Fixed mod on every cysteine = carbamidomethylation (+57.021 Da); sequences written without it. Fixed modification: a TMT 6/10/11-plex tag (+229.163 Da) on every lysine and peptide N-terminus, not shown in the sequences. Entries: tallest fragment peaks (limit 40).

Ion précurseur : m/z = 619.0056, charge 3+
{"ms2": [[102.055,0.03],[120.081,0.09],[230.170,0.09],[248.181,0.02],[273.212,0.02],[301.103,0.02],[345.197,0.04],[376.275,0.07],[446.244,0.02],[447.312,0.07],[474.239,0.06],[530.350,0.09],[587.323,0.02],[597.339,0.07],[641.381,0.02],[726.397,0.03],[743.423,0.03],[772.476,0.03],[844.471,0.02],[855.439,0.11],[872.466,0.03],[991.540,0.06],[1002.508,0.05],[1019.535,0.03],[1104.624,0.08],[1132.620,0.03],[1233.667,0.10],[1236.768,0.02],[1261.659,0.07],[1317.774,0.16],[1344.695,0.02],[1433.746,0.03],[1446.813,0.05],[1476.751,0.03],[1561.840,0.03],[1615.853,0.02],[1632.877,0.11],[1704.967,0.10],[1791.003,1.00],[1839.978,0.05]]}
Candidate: DELREFIEM[+15.9949]AK
Match probability: 0.99
Monoisotopic mass: 1853.9963 Da
Precursor error: -0.7 ppm
Bond coverage: 10 of 10
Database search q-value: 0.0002
Residues whose order the peaks leave open: none
Annotation:
- 102.055: E immonium
- 120.081: F immonium
- 230.170: tag ion
- 345.197: b(1)
- 376.275: y(1)
- 446.244: a(2)
- 447.312: y(2)
- 474.239: b(2)
- 530.350: y(3)-CH4SO
- 587.323: b(3)
- 726.397: b(4)-NH3
- 743.423: b(4)
- 772.476: y(5)-CH4SO
- 844.471: a(5)
- 855.439: b(5)-NH3
- 872.466: b(5)
- 991.540: a(6)
- 1002.508: b(6)-NH3
- 1019.535: b(6)
- 1104.624: a(7)
- 1132.620: b(7)
- 1233.667: a(8)
- 1261.659: b(8)
- 1317.774: y(9)-CH4SO
- 1344.695: b(9)-CH4SO
- 1446.813: y(10)-CH4SO

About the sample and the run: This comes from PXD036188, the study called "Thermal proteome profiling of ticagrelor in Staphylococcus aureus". The biological source of the sample is Staphylococcus aureus. Sample details: tmt mix: ticagrelor doses and temperatures (2D thermal proteome profiling). Protease used: trypsin. Instrument | Q Exactive.